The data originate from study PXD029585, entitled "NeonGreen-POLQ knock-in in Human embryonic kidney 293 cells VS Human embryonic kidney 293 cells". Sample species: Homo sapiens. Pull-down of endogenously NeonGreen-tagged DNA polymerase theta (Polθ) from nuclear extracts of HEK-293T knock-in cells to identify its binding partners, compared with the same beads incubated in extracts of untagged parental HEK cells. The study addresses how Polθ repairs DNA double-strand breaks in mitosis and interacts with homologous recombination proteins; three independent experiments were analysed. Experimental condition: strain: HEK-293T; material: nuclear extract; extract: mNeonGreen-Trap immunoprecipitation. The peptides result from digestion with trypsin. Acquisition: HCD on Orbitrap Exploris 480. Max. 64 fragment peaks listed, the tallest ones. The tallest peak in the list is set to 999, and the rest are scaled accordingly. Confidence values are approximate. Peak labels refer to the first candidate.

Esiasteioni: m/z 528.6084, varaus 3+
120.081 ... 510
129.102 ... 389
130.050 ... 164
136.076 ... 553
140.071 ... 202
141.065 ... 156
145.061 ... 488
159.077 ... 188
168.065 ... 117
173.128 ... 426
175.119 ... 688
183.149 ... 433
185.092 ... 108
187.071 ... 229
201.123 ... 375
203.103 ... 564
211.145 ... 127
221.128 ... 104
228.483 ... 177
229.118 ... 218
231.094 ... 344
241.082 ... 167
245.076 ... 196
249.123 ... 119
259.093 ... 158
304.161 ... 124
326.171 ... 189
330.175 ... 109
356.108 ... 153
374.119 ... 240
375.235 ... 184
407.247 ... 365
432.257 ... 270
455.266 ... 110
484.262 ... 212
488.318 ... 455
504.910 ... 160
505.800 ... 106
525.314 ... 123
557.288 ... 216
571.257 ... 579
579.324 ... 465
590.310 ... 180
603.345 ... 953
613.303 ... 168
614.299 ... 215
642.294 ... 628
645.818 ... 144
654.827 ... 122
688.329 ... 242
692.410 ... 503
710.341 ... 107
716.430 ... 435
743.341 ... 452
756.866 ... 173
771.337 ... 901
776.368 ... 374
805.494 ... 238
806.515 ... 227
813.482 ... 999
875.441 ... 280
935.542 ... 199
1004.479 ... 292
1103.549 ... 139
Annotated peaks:
- y1 +R, 175.119
- y3 +SL, 375.235
- y4 +L, 488.318
- y5 +D, 603.345
- y6 +L, 716.430
- y7 +P, 813.482
- y7^2+, 407.247
- b6, 571.257
- b7 +A, 642.294
- b8 +E, 771.337
- a7, 614.299
- a8, 743.341
- internal PLD, 326.171
Match: NGRGGEAEPLDLSLR 99%
Mods: none; Elemental formula: C65H110N22O24; Precursor mass error: -1.9 ppm; Matched intensity: 37%; Cleavages seen: 8 of 14; Protein match: Zinc finger protein 219 (ZNF219, Q9P2Y4); Position in protein: 618-632; Order not shown by the fragments: N1-E6, S13-L14
Further peaks fit a co-eluting peptide: SGEEDEEILFKER/3 at m/z 527.59, with b2 145.061, y2 304.161, y3 432.257, y4 579.324, y5 692.410, y6 805.494